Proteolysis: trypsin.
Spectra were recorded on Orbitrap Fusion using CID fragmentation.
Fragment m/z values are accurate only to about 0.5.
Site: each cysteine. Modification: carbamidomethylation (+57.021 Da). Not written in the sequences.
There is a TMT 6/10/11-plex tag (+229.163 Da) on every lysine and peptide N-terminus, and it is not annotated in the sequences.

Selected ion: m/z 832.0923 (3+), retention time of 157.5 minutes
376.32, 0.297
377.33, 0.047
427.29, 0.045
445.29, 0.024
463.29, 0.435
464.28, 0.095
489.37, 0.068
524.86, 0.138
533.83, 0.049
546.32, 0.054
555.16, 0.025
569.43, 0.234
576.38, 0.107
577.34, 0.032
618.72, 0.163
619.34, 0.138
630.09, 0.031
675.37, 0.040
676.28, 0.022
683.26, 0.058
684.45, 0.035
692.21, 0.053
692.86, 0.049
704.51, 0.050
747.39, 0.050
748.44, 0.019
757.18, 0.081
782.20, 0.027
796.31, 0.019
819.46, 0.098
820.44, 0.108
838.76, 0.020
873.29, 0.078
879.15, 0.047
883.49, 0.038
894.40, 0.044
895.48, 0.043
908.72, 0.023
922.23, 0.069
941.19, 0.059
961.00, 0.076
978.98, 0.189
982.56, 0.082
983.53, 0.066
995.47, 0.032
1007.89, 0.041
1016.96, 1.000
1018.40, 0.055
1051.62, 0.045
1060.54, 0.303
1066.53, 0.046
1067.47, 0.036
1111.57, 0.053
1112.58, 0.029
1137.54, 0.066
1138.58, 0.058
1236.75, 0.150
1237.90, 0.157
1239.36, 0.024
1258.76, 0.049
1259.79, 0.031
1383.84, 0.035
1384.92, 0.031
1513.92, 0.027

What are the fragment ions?
376.32 (y1), 463.29 (y2), 576.38 (y3), 704.51 (y4), 819.46 (y5), 982.56 (y6), 1111.57 (y7), 1258.76 (y8), 747.39 (b5), 894.40 (b6), 995.47 (b7), 1066.53 (b8), 1137.54 (b9), 569.43 (b9²⁺), 1236.75 (b10), 618.72 (b10²⁺), 757.18 (b12²⁺), 1016.96 (b16²⁺), 445.29 (y2-H2O), 377.33 (y1 isotope), 464.28 (y2 isotope), 577.34 (y3 isotope), 748.44 (b5 isotope), 983.53 (y6 isotope), 1112.58 (y7 isotope), 1138.58 (b9 isotope), 1259.79 (y8 isotope)

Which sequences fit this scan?
MDAEAFTAAVFEYDQISK
P(correct): 0.99
Other possibilities: none found